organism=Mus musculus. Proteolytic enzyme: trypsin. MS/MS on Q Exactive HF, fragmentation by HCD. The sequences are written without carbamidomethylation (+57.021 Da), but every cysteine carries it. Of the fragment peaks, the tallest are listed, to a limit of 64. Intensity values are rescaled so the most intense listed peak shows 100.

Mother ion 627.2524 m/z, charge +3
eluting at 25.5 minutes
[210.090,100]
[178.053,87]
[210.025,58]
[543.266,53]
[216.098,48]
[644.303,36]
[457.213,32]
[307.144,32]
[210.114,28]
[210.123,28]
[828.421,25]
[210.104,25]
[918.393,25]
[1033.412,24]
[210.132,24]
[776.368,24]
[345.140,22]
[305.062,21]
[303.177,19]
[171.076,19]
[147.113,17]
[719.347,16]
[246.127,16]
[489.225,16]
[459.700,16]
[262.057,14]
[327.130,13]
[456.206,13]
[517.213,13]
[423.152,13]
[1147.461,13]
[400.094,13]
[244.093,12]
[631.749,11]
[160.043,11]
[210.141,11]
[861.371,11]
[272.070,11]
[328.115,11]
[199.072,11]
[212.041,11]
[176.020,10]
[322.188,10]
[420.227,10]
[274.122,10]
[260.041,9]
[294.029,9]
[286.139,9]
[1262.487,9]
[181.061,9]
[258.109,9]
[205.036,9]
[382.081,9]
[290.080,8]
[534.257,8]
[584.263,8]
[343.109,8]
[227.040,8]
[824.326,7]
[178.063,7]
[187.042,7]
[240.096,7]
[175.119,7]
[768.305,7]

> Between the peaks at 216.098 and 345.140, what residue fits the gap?
The step is 129.042; glutamate (E) has residue mass 129.043 and matches it.

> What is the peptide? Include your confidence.
TNECLDNN[+0.9840]GGCSHICK - 0.99

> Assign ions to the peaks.
147.113 = y1 | 307.144 = y2 | 420.227 = y3 | 861.371 = y7 | 918.393 = y8 | 459.700 = y8(2+) | 1033.412 = y9 | 517.213 = y9(2+) | 1147.461 = y10 | 1262.487 = y11 | 631.749 = y11(2+) | 768.305 = y13(2+) | 216.098 = b2 | 345.140 = b3 | 199.072 = b2-NH3 | 327.130 = b3-H2O | 328.115 = b3-NH3

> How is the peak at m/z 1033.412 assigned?
That's y9 at m/z 1033.412, in other words the last 9 residues (NGGCSHICK), charge 1+.

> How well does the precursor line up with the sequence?
Against the calculated m/z of 627.2504, the error is +3.1 ppm.